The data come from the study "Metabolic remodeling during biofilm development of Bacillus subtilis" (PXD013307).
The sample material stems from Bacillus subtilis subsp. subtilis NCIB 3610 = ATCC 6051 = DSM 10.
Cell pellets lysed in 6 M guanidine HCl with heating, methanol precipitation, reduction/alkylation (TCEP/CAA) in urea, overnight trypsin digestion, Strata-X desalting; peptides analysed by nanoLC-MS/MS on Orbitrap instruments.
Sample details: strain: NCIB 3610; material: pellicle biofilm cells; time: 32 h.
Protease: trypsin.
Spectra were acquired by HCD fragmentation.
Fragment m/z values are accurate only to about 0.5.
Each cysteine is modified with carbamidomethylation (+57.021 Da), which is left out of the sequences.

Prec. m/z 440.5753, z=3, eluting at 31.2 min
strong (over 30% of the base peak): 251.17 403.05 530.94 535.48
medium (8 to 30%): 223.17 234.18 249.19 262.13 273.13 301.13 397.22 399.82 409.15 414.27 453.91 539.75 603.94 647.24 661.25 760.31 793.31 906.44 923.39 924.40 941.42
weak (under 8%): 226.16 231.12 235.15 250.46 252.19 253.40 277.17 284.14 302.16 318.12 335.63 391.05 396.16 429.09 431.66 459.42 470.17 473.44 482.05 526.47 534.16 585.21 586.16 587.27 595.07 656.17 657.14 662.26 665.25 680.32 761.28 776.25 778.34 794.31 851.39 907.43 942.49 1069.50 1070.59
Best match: LHYIIRDFDK [secure, 99%]
PTMs: none; Chemical formula: C62H94N16O16; Theoretical neutral mass: 1318.7034 Da; Error: +0.5 ppm; Matched intensity: 50%; Bond coverage: 8 of 9; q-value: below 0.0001; Protein: Peptidase T (pepT, P55179); Protein's organism: Bacillus subtilis; Neutral mass: 1318.704 Da; Residues whose order the peaks leave open: R6-D7
Assignments: a2 223.17, b2 251.17, y2 262.13, b3-H2O 396.16, y6(2+) 397.22, y9(3+) 403.05, y3 409.15, b3 414.27, y7(2+) 453.91, y8(2+) 535.48, b9(2+) 587.27, y9(2+) 603.94, y5 680.32, y6 793.31, y6 isotope 794.31, y7 906.44, y7 isotope 907.43, y8 1069.50, y8 isotope 1070.59